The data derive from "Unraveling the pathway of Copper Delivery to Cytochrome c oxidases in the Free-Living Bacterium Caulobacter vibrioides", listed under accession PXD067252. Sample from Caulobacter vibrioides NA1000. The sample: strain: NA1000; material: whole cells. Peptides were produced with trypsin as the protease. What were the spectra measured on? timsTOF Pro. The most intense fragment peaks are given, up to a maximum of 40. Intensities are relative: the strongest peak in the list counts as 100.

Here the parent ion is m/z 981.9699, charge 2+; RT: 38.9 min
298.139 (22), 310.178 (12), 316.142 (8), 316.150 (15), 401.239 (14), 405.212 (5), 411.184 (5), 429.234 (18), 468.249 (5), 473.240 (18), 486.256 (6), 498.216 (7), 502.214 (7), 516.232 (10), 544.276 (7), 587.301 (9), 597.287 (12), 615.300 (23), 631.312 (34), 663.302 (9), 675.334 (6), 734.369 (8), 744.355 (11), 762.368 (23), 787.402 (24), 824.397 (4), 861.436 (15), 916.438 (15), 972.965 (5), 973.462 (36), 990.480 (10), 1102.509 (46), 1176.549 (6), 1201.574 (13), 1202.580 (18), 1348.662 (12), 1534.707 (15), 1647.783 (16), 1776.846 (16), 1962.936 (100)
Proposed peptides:
1. VSEIGEFVEGEGVSAYYK (prob. 0.99)
Mods: none; Molecular formula: C89H131N19O31; Calculated monoisotopic mass: 1961.9258 Da; Matched intensity: 91%; Bonds covered: 14 of 17; Source protein: Thiamine-monophosphate kinase (thiL, Q9A8J2); Precursor neutral mass: 1961.925 Da; Order taken from the database: V1-S2, G12-V13, Y17-K18
Matched peaks: p (1962.936) | y10 (1102.509) | y9 (973.462) | y5 (631.312) | y7 (787.402) | b7 (762.368) | b6 (615.300) | b3-H2O (298.139) | b4 (429.234) | y11 isotope (1202.580) | y3 (473.240) | y15 (1647.783) | y16 (1776.846) | b8 (861.436) | y8 (916.438) | b3 (316.150) | y14 (1534.707) | a4 (401.239) | y11 (1201.574) | y2 (310.178) | b6-H2O (597.287) | y12 (1348.662) | b7-H2O (744.355) | b9 (990.480) | a6 (587.301) | a7 (734.369) | y4 (544.276) | b5 (486.256) | b11 (1176.549) | b5-H2O (468.249) | p-H2O++ (972.965) | y15++ (824.397)